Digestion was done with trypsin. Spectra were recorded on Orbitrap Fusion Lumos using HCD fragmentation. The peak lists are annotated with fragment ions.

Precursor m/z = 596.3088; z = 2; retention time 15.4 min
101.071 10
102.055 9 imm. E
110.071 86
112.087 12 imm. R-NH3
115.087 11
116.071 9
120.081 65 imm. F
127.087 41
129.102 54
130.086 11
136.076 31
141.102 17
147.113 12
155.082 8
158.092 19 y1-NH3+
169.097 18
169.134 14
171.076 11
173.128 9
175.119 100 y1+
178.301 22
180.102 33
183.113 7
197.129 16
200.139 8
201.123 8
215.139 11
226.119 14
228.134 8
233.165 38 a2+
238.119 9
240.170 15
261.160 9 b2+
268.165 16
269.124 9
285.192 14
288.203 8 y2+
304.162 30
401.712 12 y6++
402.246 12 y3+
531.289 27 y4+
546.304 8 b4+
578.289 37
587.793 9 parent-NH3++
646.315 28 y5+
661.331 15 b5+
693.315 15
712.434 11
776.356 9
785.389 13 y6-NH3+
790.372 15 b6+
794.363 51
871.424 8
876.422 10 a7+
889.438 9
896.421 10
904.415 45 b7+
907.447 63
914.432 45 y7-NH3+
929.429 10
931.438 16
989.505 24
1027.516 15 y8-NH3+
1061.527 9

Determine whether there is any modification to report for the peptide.
No, none to report.

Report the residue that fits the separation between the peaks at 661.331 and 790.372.
Spacing 129.041 -> glutamate (E), residue mass 129.043.

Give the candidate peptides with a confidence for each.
{"FLERDENIR": 0.99}

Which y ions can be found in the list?
y1, y2, y3, y4, y5 and y6.

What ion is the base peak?
The ion y1+ gives the peak at m/z 175.119; it corresponds to the last residue (R), charge 1+.

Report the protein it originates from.
Calponin-homology (CH) domain-containing protein (O3P69_012876, A0AAW0TUK1), residues 103 to 111.

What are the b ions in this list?
b2, b4, b5, b6 and b7.